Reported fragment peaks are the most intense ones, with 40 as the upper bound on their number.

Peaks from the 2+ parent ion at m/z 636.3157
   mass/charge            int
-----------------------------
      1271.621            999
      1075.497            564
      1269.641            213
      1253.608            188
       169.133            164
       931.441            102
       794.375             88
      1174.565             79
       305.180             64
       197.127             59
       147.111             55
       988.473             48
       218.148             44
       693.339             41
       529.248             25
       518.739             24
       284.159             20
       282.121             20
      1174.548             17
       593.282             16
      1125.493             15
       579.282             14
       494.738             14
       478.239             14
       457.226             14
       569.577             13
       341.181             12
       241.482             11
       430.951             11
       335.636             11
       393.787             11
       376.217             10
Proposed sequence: PVSGHTDTTASAK
Reliability: high
Mods: none; Chemical formula: C52H86N16O21; Cleavages seen: 10 of 12; Source protein: G protein-regulated inducer of neurite outgrowth 1 (GPRIN1, Q7Z2K8); Position in protein: 387-399; Measured neutral mass: 1270.617 Da
What each peak is:
147.111: y1
169.133: a2
197.127: b2
218.148: y2
282.121: int SGH
284.159: b3
305.180: y3
341.181: b4
376.217: y4
457.226: y9-H2O++
478.239: b5
494.738: y10++
518.739: b11-H2O++
529.248: y11-H2O++
579.282: b6
693.339: y7
794.375: y8
931.441: y9
988.473: y10
1075.497: y11
1174.565: y12
1271.621: p

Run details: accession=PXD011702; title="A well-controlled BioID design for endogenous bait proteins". Source species: Homo sapiens. The sample: strain: HCT116; material: cells; treatment: doxorubicin and biotin; dose: doxorubicin 1 µM; biotin 50 µM; time: 24 h; medium: McCoy's 5A with dialyzed FBS; extract: streptavidin enrichment of biotinylated proteins. Digestion enzyme: trypsin. Instrument = Q Exactive. Peaks come from MaxQuant's processed lists, in which most multiply charged fragments are given as 1+.